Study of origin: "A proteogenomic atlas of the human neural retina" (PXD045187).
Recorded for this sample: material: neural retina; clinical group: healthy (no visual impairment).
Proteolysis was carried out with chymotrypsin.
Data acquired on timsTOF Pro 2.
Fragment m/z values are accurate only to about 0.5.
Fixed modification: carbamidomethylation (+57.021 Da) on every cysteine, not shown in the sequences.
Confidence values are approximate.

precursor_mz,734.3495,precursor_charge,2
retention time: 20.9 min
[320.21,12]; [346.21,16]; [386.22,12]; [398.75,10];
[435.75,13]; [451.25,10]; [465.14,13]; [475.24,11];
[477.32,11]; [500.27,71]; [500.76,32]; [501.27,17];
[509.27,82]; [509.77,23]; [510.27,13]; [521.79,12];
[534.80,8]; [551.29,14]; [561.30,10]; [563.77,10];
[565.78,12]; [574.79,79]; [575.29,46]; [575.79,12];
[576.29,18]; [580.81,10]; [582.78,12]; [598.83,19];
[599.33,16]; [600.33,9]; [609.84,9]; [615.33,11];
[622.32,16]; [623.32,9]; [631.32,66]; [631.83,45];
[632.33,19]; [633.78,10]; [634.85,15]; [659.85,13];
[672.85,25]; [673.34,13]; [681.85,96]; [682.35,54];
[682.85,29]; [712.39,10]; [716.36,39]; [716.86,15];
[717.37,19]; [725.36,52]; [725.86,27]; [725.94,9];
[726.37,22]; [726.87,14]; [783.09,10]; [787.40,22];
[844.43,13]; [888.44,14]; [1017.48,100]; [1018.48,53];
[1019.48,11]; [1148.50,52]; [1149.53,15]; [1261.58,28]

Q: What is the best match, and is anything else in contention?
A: {"VRTEETATEMLTS": "99%"}

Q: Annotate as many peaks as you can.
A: 320.21 -> y3 | 451.25 -> y4 | 615.33 -> b5 | 716.36 -> b6 | 787.40 -> b7 | 888.44 -> b8 | 1017.48 -> b9 | 509.27 -> b9^2 | 1148.50 -> b10 | 574.79 -> b10^2 | 1261.58 -> b11 | 631.32 -> b11^2 | 681.85 -> b12^2 | 725.36 -> precursor-H2O^2 | 1018.48 -> b9 13C | 1149.53 -> b10 13C

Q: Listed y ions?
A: y3 and y4.

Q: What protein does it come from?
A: A-kinase anchor protein 12 (AKAP12, Q02952), residues 1562 to 1574.

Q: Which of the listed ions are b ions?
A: b5, b6, b7, b8, b9, b10, b11 and b12.

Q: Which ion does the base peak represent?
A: m/z: 1017.48 | Ion: b9 | Description: the first 9 residues (VRTEETATE), charge 1+